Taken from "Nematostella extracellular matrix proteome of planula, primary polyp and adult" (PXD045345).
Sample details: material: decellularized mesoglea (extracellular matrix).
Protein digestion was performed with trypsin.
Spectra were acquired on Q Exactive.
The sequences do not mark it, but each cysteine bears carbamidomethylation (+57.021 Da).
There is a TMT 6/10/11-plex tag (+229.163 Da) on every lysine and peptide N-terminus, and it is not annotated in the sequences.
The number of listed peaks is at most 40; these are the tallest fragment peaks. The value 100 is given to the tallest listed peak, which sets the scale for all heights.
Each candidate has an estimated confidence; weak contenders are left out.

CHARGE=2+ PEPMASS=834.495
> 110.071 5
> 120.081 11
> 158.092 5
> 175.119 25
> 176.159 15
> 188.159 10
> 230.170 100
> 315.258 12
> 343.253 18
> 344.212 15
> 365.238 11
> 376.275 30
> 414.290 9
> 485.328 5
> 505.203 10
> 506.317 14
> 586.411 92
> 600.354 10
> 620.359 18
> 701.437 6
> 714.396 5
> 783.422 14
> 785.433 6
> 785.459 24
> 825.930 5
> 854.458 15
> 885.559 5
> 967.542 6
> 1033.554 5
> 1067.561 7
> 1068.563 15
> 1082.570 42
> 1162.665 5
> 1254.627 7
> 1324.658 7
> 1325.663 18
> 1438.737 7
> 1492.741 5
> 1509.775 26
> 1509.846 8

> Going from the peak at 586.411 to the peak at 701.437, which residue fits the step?
Gap: 115.026 | Match: aspartate (D) | Residue mass: 115.027

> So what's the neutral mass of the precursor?
Computed: 1666.975 Da. Method: (m/z − 1.00728) × 2.

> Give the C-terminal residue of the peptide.
Lysine [K].

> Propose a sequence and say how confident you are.
YLNYALDPLK, probability 98%

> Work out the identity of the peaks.
376.28 y1+ | 586.41 y3+ | 701.44 y4+ | 885.56 y6+ | 1162.67 y8+ | 506.32 b2+ | 620.36 b3+ | 783.42 b4+ | 854.46 b5+ | 967.54 b6+ | 1082.57 b7+ | 365.24 a1+ | 230.17 cleaved tag

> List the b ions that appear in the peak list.
b2, b3, b4, b5, b6 and b7.

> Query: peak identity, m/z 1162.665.
m/z 1162.665 is due to y8+, that is, the last 8 residues (NYALDPLK), charge 1+.

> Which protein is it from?
Aminopeptidase (NEMVEDRAFT_v1g113714, A7SCU3), residues 784 to 793.